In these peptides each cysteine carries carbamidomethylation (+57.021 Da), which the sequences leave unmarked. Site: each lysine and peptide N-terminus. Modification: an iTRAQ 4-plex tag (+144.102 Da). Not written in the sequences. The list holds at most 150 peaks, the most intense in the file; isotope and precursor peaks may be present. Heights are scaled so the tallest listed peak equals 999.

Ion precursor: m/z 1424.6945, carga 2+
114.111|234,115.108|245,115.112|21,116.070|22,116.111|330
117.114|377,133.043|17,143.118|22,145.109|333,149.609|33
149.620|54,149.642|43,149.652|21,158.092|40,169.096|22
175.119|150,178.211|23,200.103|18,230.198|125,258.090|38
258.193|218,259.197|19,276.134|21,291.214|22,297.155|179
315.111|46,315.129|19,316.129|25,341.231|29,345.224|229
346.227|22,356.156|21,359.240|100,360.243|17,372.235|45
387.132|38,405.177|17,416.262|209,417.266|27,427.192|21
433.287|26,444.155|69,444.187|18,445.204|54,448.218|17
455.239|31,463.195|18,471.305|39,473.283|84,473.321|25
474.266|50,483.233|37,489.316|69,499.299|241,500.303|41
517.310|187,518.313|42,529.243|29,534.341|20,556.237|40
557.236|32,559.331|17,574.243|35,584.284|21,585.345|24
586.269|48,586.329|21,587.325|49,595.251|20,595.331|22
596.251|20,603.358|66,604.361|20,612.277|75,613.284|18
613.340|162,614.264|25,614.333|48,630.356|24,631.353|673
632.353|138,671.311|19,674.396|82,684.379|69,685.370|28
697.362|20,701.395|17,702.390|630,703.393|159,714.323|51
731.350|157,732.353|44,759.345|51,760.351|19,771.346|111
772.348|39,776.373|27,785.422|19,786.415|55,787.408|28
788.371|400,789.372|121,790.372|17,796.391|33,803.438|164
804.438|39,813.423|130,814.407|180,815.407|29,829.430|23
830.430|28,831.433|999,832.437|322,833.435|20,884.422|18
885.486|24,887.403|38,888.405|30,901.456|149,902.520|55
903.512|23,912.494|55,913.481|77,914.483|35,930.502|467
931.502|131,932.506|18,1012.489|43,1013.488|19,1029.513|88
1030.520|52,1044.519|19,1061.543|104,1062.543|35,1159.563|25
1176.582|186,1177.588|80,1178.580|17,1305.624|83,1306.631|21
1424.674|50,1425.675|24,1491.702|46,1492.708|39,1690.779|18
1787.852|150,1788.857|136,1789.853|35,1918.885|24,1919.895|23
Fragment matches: 175.119 is y1 +R | 345.224 is y3 +GI | 474.266 is y4 +E | 731.350 is y6 +PC | 788.371 is y7 +G | 901.456 is y8 +I | 1029.513 is y9 +Q | 1176.582 is y10 +F | 1305.624 is y11 +E | 1491.702 is y12 +W | 1787.852 is y15 +PAQ | 1918.885 is y16 +M | 258.193 is b1 +I | 359.240 is b2 +T | 416.262 is b3 +G | 517.310 is b4 +T | 631.353 is b5 +N | 702.390 is b6 +A | 831.433 is b7 +E | 930.502 is b8 +V | 1061.543 is b9 +M | 158.092 is y1-NH3 | 714.323 is y6-NH3 | 771.346 is y7-NH3 | 884.422 is y8-NH3 | 1012.489 is y9-NH3 | 1159.563 is y10-NH3 | 341.231 is b2-H2O | 499.299 is b4-H2O | 613.340 is b5-H2O | 684.379 is b6-H2O | 685.370 is b6-NH3 | 813.423 is b7-H2O | 814.407 is b7-NH3 | 912.494 is b8-H2O | 913.481 is b8-NH3 | 1044.519 is b9-NH3 | 230.198 is a1 | 489.316 is a4 | 603.358 is a5 | 674.396 is a6 | 803.438 is a7 | 169.096 is int(PA) | 200.103 is int(AQ) | 258.090 is int(PC) | 276.134 is int(FQ) | 297.155 is int(PAQ) | 315.111 is int(GPC) | 315.129 is int(NAE) | 316.129 is int(WE) | 387.132 is int(PCE) | 405.177 is int(EFQ) | 444.155 is int(GPCE) | 444.187 is int(QWE) | 463.195 is int(WEF) | 483.233 is int(PAQW) | 557.236 is int(PCEGI) | 612.277 is int(PAQWE) | 759.345 is int(PAQWEF) | 133.043 is imm C(cam) | 145.109 is intact tag | 114.111 is reporter ion | 115.108 is reporter ion | 115.112 is reporter ion | 116.111 is reporter ion | 117.114 is reporter ion | 259.197 is b1 iso1 | 346.227 is y3 iso1 | 360.243 is b2 iso1 | 417.266 is b3 iso1 | 500.303 is b4-H2O iso1 | 518.313 is b4 iso1 | 604.361 is a5 iso1 | 613.284 is int(PAQWE) iso1 | 632.353 is b5 iso1 | 703.393 is b6 iso1 | 732.353 is y6 iso1 | 760.351 is int(PAQWEF) iso1 | 772.348 is y7-NH3 iso1 | 789.372 is y7 iso1 | 790.372 is y7 iso2 | 804.438 is a7 iso1 | 815.407 is b7-NH3 iso1 | 832.437 is b7 iso1 | 833.435 is b7 iso2 | 914.483 is b8-NH3 iso1 | 931.502 is b8 iso1 | 932.506 is b8 iso2 | 1013.488 is y9-NH3 iso1 | 1030.520 is y9 iso1 | 1062.543 is b9 iso1 | 1177.588 is y10 iso1 | 1306.631 is y11 iso1 | 1492.708 is y12 iso1 | 1788.857 is y15 iso1 | 1789.853 is y15 iso2 | 1919.895 is y16 iso1
Candidate: ITGTNAEVMPAQWEFQIGPCEGIR
Confidence in the match: very strong, 99%
Mods: only the fixed ones | Elemental formula: C122[13C]3H194N33[15N]O38S2 | Calculated mass: 2847.3806 Da | Error: -2.1 ppm | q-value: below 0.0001 | Species: Mus musculus

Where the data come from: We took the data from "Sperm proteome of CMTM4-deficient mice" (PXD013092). Source species: Mus musculus. Experimental condition: material: sperm; itraq mix: Cmtm4 knockout and wild type. Digestion was done with trypsin. Data acquired on Q Exactive.